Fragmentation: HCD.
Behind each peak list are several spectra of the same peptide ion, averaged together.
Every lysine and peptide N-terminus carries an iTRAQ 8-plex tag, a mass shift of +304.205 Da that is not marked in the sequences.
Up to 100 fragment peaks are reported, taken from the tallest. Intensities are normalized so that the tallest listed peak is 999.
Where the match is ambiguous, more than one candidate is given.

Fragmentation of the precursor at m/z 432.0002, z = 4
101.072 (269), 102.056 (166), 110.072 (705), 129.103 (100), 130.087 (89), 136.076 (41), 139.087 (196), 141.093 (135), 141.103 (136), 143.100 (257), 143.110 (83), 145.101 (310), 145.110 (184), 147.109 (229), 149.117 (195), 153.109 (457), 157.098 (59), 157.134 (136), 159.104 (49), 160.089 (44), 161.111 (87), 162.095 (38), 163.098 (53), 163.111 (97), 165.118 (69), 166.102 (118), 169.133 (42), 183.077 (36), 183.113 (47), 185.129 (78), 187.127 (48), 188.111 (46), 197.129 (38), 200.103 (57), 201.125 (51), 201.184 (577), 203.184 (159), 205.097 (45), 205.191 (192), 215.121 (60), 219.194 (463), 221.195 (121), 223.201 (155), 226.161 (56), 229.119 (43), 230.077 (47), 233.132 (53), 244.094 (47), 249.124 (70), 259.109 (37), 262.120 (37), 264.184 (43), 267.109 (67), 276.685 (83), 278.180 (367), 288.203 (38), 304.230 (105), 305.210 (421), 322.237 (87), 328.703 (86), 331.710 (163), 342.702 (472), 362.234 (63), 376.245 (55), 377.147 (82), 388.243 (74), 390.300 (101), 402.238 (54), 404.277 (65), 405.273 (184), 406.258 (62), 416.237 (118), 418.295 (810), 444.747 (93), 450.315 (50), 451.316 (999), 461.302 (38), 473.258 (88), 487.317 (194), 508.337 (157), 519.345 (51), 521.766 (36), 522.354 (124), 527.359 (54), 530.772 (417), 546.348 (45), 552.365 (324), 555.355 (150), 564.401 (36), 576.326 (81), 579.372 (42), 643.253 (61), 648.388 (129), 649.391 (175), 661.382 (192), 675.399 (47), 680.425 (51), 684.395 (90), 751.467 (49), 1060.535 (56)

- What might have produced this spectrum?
  LHEFGGDITK (99%)

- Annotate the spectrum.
  451.32 y1; 226.16 y1²⁺; 552.37 y2; 276.69 y2²⁺; 418.30 b1; 555.36 b2; 278.18 b2²⁺; 684.40 b3; 342.70 b3²⁺; 416.24 b4²⁺; 444.75 b5²⁺; 473.26 b6²⁺; 1060.54 b7; 530.77 b7²⁺; 521.77 b7-H2O²⁺; 390.30 a1; 527.36 a2; 230.08 internal-GGD; 262.12 internal-FGG; 377.15 internal-FGGD; 102.06 imm. E; 110.07 imm. H; 305.21 intact tag

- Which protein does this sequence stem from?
  Serine/threonine kinase YeaG (yeaG, P0ACY3), residues 184 to 193.

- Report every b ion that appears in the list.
  b1, b2, b3, b4, b5, b6 and b7.